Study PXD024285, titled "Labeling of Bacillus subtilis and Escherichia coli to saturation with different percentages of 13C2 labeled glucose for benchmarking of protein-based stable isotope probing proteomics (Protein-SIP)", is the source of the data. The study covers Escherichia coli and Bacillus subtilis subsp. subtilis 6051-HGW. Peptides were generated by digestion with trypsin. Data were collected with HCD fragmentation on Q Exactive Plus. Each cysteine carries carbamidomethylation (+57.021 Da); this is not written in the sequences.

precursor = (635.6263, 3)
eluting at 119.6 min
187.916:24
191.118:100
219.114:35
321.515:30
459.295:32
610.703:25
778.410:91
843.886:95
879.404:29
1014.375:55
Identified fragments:
459.295 y4
778.410 y7
843.886 y16++
879.404 y17++
219.114 b2
1014.375 b10
191.118 a2
What it could be:
#1 FADNAADTADIGFDAQLK with a sodium ion in place of a proton (+21.982 Da) (unlocalised) 40%
Neutral mass: 1903.857 Da